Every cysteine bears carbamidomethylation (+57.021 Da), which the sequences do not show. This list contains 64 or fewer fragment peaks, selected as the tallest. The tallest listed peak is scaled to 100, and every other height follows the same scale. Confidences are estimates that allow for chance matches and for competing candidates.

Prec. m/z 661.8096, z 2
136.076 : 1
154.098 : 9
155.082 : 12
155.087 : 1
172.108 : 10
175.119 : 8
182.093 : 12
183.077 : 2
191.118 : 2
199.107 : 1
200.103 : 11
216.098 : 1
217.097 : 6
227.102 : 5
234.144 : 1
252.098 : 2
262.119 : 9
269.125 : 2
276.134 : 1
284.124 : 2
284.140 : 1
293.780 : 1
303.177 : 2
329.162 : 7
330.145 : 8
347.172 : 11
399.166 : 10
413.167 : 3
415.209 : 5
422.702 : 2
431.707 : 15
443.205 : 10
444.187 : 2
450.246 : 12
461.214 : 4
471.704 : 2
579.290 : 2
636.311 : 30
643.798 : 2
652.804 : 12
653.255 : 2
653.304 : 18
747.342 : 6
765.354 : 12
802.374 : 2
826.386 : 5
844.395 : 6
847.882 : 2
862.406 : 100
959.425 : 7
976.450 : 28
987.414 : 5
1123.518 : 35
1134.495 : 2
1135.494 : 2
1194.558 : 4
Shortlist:
1. QAFNPEGEFQR: confident, 99%
PTMs: none
Molecular formula: C58H83N17O19
Calculated monoisotopic mass: 1321.6051 Da
Observed mass: 1321.605 Da
Stretches of unproven order: none
Fragment annotation:
ion	m/z
a2	172.11
y1	175.12
b2-H2O	182.09
b2-NH3	183.08
int. PE-CO	199.11
b2	200.10
int. PE	227.10
int. FN	262.12
int. FQ	276.13
int. PEG	284.12
y2	303.18
b3-H2O	329.16
b3-NH3	330.15
b3	347.17
int. PEGE	413.17
y7-H2O^2+	422.70
y7^2+	431.71
b4-H2O	443.21
b4-NH3	444.19
y3	450.25
b4	461.21
y4	579.29
y5	636.31
precursor-H2O^2+	652.80
precursor-H2O^2+ 13C	653.30
y6-H2O	747.34
y6	765.35
y7-H2O	844.40
y7	862.41
y8-NH3	959.43
y8	976.45
y9	1123.52
y10	1194.56

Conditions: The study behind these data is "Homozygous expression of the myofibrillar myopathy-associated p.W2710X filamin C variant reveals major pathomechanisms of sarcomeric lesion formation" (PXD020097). The sample comes from Mus musculus. The sample: material: soleus muscle fiber sarcoplasm, laser-microdissected; extract: tryptic digest. Cleaved with trypsin. Instrument used: Q Exactive.